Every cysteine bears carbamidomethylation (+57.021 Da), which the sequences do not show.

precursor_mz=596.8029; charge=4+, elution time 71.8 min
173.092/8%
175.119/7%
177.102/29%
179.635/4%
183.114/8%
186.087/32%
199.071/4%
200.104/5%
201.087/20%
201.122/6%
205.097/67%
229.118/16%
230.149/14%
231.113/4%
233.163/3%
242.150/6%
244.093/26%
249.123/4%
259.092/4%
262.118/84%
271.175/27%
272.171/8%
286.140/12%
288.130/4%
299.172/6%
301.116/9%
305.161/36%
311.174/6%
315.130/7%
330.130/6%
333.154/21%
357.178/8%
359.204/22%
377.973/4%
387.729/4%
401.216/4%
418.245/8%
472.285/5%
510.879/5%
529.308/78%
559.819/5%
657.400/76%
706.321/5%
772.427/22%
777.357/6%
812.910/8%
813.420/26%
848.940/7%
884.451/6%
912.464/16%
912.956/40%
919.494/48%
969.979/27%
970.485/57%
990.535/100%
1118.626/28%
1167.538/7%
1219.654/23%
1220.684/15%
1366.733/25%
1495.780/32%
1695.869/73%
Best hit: FGGALDGAAEEFTKAFDKGLSPR - high
Mods: none
Chemical formula: C107H162N28O34
Mass error: +0.7 ppm
Bonds covered: 19 of 22
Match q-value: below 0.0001
Source protein: ATP citrate synthase (acl1, A0A8S8ZNB4)
Residues: 495-517
Stretches of unproven order: F1-G2, G7-A8, F12-T13
Matched peaks: AE-CO internal at 173.092; y1 at 175.119; a2 at 177.102; LS-H2O internal at 183.114; GGA internal at 186.087; GAA internal at 200.104; AE internal at 201.087; LS internal at 201.122; b2 at 205.097; LD internal at 229.118; TK internal at 230.149; FT-H2O internal at 231.113; GAL internal at 242.150; DGA internal at 244.093; FT internal at 249.123; EE internal at 259.092; b3 at 262.118; y2 at 272.171; LDG internal at 286.140; GGAL internal at 299.172; a4 at 305.161; DGAA internal at 315.130; AEE internal at 330.130; b4 at 333.154; GALD internal at 357.178; y3 at 359.204; y4 at 472.285; y5 at 529.308; y10^2+ at 559.819; y6 at 657.400; y7 at 772.427; y14^2+ at 812.910; y17^2+ at 912.464; y8 at 919.494; y18^2+ at 969.979; y18^2+ M+1 at 970.485; y9 at 990.535; y10 at 1118.626; y12 at 1366.733; y13 at 1495.780; y15 at 1695.869

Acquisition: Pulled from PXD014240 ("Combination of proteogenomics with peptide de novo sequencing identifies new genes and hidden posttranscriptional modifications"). Sample species: Sordaria macrospora. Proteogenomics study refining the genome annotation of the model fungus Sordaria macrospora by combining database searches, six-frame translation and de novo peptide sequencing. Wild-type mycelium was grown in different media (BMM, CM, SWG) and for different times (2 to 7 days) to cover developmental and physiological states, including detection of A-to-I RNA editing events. Sample conditions: strain: R19027 (wild type); genotype: wild type; genome: PRJNA391581; material: mycelium; time: 7 days; medium: BMM liquid medium; method: trypsin digestion, pH 8. The enzyme used for digestion was trypsin.